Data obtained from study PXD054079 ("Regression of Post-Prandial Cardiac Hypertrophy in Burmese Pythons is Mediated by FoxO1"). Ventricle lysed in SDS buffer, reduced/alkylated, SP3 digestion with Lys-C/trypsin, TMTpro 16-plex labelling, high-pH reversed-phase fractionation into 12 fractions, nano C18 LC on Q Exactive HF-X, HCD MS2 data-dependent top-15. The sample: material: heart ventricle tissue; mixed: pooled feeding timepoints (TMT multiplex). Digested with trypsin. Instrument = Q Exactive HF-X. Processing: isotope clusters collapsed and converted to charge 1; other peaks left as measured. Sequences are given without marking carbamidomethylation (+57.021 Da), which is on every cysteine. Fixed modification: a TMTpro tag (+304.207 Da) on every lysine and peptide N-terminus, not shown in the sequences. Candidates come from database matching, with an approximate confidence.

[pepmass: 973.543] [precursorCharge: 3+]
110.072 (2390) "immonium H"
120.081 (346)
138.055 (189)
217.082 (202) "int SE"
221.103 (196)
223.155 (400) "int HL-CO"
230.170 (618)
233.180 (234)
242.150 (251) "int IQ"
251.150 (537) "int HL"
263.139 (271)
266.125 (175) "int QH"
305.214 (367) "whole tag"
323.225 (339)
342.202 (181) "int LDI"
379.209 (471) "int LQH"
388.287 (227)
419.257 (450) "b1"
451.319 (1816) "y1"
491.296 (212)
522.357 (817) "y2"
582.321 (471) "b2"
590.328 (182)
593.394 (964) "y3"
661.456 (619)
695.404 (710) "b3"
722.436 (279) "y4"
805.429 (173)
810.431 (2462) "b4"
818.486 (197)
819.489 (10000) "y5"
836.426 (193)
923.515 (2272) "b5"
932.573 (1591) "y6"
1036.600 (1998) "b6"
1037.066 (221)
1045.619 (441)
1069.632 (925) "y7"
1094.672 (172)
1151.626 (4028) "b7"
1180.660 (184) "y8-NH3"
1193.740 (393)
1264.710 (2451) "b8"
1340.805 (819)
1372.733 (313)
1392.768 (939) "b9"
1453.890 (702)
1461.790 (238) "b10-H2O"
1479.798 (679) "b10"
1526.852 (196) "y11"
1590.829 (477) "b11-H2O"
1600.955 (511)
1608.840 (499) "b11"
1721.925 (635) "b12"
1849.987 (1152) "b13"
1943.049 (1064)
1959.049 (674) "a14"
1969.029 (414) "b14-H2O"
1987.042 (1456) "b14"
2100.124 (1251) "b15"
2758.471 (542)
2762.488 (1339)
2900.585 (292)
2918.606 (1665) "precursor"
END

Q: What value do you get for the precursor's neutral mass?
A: Applying (m/z − 1.00728) × 3 yields 2917.607 Da.

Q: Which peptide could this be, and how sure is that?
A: NYLDILDIQSELQHLPEAAK
Match confidence: secure, 99%

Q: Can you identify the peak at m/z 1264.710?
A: The signal at m/z 1264.710 is annotated b8: the first 8 residues (NYLDILDI), charge 1+.